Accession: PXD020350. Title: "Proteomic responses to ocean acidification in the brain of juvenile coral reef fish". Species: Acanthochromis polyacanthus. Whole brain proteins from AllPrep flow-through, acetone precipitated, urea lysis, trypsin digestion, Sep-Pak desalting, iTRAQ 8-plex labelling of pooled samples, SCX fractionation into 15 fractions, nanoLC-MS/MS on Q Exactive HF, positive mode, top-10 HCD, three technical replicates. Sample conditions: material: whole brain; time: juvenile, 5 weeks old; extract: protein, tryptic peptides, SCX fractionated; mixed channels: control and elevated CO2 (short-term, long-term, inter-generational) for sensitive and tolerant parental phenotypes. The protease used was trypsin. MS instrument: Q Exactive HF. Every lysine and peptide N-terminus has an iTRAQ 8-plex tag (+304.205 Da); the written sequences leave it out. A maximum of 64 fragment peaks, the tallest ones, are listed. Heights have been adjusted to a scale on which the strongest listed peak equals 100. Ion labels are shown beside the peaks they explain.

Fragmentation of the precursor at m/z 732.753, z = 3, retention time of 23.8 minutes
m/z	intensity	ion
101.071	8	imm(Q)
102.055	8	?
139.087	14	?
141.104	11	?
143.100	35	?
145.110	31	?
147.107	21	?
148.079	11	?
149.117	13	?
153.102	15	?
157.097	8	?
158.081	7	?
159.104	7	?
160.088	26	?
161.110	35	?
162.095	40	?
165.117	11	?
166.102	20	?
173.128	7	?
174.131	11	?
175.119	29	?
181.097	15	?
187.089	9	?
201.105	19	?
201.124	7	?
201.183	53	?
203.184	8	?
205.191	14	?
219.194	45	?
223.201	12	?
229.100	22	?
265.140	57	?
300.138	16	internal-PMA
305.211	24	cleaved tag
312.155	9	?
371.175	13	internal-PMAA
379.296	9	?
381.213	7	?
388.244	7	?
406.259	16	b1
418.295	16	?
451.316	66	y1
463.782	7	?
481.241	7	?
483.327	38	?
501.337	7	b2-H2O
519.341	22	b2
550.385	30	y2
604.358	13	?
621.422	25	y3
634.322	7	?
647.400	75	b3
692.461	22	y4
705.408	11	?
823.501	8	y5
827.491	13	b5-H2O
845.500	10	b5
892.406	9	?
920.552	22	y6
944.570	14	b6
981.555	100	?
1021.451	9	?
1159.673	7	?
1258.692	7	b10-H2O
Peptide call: TIQPTVTSGSPMAAVK - confident
Modified residues: only the fixed ones
Chemical formula: C82[13C]14H166N24[15N]2O29S
Calculated monoisotopic mass: 2195.2445 Da
Bond coverage: 11 of 15
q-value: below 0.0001